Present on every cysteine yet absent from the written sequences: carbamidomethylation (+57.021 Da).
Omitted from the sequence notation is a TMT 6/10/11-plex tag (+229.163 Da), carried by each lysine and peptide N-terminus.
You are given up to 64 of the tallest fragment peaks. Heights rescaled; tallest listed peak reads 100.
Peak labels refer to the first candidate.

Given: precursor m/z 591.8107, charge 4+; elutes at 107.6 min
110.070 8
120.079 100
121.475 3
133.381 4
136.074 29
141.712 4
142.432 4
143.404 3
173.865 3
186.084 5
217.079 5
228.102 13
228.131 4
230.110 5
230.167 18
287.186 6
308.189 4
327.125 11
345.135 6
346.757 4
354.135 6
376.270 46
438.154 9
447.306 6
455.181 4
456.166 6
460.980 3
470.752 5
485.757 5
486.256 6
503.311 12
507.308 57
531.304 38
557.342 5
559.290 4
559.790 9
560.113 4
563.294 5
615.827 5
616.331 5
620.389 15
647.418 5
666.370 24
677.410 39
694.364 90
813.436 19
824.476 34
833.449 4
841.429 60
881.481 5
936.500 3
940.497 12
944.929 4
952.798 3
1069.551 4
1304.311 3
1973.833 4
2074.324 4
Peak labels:
y1	376.270
y2	507.308
y3	620.389
y4	677.410
y5	824.476
b1	287.186
b3	531.304
b4	694.364
b5	841.429
b6	940.497
a3	503.311
a4	666.370
a5	813.436
internal-QG	186.084
internal-DT	217.079
internal-VQ	228.131
internal-TQ	230.110
internal-DTQ-H2O	327.125
internal-DTQ	345.135
imm. F	120.079
imm. Y	136.074
intact tag	230.167
Best match: GPFYFVQGADTQFGLMK
Estimated probability: 99%
Formula: C106[13C]8H168N22[15N]2O28S | Error: -10.7 ppm | Explained intensity: 78% | Protein match: Serine/threonine-protein phosphatase CPPED1 (Cpped1, Q8BFS6) | Position in protein: 31-47 | Species: Mus musculus

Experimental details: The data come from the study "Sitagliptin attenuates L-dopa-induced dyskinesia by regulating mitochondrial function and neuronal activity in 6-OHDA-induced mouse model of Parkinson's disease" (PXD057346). Species sampled: Mus musculus. The enzyme used for digestion was trypsin. MS2 spectra: HCD, acquired on Orbitrap Exploris 240.